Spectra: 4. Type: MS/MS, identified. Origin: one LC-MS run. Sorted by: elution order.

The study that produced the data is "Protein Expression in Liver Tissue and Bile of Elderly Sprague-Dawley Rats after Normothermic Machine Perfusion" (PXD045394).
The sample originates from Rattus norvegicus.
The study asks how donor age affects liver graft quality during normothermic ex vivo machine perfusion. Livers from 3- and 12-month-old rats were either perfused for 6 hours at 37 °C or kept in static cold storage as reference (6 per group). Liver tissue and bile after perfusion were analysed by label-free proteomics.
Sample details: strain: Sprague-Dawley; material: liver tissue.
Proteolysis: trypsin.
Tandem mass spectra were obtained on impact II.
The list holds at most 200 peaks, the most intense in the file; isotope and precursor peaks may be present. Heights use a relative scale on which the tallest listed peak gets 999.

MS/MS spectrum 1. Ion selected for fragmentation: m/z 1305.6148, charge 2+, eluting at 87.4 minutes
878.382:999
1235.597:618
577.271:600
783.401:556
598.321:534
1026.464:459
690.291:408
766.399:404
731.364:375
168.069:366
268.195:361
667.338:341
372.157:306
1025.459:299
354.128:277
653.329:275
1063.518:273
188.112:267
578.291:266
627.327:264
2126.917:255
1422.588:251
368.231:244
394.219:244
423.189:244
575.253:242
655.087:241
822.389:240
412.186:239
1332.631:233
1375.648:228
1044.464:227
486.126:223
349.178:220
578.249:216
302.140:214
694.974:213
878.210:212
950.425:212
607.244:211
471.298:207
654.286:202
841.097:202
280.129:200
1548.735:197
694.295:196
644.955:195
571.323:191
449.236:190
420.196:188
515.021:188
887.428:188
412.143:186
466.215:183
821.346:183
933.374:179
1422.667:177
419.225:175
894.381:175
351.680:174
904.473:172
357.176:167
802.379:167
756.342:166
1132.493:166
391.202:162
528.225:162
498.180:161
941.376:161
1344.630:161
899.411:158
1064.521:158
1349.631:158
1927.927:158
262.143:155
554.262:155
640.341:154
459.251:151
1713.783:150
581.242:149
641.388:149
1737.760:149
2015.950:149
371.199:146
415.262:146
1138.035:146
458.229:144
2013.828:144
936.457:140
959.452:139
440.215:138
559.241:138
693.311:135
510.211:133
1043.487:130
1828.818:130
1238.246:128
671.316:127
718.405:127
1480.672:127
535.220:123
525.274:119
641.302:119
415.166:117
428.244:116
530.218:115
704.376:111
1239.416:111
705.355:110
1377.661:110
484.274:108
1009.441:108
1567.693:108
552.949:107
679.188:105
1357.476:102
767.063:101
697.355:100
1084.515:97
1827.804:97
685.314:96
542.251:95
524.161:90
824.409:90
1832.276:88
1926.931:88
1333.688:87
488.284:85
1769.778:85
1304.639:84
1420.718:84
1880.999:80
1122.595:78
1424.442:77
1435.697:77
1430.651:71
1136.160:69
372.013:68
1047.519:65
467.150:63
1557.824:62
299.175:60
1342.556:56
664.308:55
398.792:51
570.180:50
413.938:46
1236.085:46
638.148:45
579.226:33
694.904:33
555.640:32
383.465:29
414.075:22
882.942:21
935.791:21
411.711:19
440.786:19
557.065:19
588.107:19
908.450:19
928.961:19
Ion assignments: y2 at 262.143 | b3 at 299.175 | y3 at 349.178 | int GDAL at 357.176 | int EANP at 412.186 | b6 at 598.321 | b7-18 at 667.338 | b8-18 at 766.399 | b9-17 at 824.409 | y7 at 878.382 | y8 at 1025.459 | y19^2 at 1063.518 | y10 at 1235.597 | y11-17 at 1332.631 | y11 at 1349.631 | b14 at 1375.648 | y15 at 1769.778 | b19-18 at 2015.950
Hits:
* LQGDALSVGGYEANPIFWDEVSDK	fairly high, 90%
Mods: none; Formula: C117H172N28O40; Monoisotopic mass: 2609.2286 Da; Precursor mass error: -5.2 ppm; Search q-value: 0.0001; Measured neutral mass: 2609.215 Da; Order not fixed by the main ion series: L1-G3, D4-A5, S7-G9, G10-A13, P15-I16, W18-V21, D23-K24

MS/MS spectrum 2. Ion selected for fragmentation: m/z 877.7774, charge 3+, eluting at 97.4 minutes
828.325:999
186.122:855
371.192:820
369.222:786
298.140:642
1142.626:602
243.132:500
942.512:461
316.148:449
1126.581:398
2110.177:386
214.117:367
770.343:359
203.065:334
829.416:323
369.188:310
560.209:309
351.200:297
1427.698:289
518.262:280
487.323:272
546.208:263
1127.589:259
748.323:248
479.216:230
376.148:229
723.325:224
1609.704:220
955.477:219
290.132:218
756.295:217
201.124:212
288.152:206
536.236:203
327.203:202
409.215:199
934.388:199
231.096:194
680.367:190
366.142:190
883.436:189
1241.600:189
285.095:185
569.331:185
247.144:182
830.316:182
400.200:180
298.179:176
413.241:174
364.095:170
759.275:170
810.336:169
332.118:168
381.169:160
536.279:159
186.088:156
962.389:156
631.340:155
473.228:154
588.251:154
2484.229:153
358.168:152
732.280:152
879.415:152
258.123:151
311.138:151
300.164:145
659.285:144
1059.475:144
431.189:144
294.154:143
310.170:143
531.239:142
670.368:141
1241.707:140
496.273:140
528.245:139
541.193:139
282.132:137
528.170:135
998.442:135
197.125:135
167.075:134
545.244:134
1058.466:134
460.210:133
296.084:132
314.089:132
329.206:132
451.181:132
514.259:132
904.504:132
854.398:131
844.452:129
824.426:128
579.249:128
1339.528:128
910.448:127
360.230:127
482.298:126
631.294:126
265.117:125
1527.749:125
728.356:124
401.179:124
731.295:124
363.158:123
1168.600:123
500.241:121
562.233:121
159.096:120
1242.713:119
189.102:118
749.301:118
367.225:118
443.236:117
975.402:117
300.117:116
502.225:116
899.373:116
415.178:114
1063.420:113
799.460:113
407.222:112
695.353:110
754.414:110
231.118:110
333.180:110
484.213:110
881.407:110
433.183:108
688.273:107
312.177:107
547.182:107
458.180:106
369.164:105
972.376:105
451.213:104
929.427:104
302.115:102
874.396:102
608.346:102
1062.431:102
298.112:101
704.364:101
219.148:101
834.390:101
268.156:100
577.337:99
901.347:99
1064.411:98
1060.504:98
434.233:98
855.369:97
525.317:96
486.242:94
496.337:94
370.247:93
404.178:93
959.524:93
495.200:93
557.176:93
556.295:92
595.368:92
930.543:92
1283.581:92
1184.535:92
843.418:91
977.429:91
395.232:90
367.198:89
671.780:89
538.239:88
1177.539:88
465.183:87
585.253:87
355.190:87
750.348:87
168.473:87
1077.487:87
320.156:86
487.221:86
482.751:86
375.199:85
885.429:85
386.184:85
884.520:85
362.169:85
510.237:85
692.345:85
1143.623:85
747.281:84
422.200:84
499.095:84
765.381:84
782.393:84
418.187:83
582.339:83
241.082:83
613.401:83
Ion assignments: b2 at 203.065 | a3 at 288.152 | b3-18 at 298.140 | b3 at 316.148 | a4 at 451.213 | b4 at 479.216 | y6 at 680.367 | b7-18 at 748.323 | y7 at 843.418 | b8 at 879.415 | y8 at 942.512 | y10 at 1126.581 | y10 isotope at 1127.589 | y11 at 1241.600 | y12 at 1427.698
Hits:
* DSLYTEGILIVWDPSVYHADIPK	fairly high, 90%
Mods: none; Formula: C123H183N27O37; Monoisotopic mass: 2630.3268 Da; Precursor mass error: -6.2 ppm; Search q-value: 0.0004; Measured neutral mass: 2630.310 Da; Order not fixed by the main ion series: D1-S2, T5-I8, L9-V11, P14-S15, H18-K23

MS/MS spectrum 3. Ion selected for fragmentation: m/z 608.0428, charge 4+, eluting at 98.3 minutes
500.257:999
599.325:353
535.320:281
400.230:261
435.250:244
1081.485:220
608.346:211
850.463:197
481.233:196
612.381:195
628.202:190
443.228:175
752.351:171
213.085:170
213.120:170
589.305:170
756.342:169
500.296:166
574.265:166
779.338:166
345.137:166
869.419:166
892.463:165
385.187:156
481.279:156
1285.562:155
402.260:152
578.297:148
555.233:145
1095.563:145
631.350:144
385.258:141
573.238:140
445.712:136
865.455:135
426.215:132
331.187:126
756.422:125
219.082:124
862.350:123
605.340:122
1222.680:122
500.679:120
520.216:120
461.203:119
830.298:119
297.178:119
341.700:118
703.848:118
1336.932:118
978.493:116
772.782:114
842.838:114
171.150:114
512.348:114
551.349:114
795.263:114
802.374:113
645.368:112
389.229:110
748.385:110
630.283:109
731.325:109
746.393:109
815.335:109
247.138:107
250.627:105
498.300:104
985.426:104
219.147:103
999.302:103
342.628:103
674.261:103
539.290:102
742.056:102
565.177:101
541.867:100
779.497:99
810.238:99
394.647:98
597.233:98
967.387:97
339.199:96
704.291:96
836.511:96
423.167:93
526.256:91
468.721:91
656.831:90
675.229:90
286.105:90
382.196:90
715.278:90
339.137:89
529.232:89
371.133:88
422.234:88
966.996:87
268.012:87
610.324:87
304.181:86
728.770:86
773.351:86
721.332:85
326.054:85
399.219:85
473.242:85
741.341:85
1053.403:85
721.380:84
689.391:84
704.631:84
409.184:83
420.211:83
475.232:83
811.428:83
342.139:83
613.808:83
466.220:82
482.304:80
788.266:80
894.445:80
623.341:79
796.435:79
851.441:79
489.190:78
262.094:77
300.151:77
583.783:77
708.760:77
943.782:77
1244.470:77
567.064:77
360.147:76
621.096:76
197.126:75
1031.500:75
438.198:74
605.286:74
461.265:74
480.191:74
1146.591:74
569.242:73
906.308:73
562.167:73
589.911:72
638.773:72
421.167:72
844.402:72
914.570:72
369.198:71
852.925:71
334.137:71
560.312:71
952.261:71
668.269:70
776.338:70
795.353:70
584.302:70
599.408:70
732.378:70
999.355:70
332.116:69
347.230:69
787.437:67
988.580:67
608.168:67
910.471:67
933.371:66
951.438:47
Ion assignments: b6^2 at 394.647 | y3 at 422.234 | y7-17^2 at 426.215 | b9-18^2 at 520.216 | b9^2 at 529.232 | y4 at 535.320 | b6 at 788.266 | y6 at 811.428 | y7-17 at 851.441 | y8 at 1031.500 | b11 at 1285.562
Hits:
* DHEEYNIGVLDIYGFEIFQK	fairly high, 90%
Mods: none; Formula: C113H161N25O35; Monoisotopic mass: 2428.1587 Da; Precursor mass error: -6.8 ppm; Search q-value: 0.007; Measured neutral mass: 2428.142 Da; Order not fixed by the main ion series: D1-N6, I7-V9, L10-D11, Y13-G14, F15-E16, F18-K20

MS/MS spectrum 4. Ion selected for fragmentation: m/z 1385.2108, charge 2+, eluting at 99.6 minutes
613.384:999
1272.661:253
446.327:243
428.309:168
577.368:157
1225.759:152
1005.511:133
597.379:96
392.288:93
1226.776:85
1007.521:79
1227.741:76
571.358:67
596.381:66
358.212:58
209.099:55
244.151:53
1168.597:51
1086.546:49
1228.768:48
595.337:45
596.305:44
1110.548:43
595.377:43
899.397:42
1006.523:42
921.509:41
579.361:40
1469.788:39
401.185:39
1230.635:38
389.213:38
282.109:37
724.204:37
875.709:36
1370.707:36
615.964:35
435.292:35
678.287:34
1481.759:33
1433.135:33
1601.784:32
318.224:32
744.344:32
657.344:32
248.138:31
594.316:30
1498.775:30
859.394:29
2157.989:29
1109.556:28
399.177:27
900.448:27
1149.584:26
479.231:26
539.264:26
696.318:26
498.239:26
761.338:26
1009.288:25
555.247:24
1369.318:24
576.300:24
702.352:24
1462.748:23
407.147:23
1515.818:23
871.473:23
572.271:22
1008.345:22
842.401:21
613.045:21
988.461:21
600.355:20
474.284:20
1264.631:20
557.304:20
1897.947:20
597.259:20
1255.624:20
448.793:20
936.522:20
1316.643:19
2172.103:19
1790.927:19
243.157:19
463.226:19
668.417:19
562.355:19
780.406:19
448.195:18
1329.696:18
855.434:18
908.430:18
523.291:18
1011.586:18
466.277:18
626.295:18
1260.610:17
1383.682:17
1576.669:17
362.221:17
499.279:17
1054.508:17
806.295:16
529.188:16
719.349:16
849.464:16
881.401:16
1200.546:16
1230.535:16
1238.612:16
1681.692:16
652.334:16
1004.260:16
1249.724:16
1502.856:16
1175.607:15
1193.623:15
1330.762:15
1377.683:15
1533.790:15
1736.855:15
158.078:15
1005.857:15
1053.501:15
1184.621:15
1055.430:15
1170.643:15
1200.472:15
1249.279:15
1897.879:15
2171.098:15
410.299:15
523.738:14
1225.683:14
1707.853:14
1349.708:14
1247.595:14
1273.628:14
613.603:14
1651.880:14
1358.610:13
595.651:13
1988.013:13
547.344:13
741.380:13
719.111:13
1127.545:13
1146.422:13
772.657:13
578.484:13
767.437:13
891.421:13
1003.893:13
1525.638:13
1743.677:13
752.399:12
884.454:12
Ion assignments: b3 at 389.213 | y4 at 523.291 | y5 at 594.316 | y6 at 780.406 | y7-17 at 891.421 | y8-17 at 988.461 | y8 at 1005.511 | y8 isotope at 1006.523 | b10 at 1168.597 | y10 at 1175.607 | b11-17 at 1238.612 | b11 at 1255.624 | y22^2 at 1264.631 | y11 at 1272.661 | y14 at 1601.784 | y16-18 at 1897.947 | y19 at 2171.098 | y19 isotope at 2172.103
Hits:
* LQFPLPSAQWSLEPGIPQWANYVK	fairly high, 90%
Mods: none; Formula: C133H193N31O34; Monoisotopic mass: 2768.4326 Da; Precursor mass error: -9.2 ppm; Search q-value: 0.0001; Measured neutral mass: 2768.407 Da; Order not fixed by the main ion series: L1-Q2, P4-L5, P6-W10, L12-E13, G15-I16, P17-Q18, N21-K24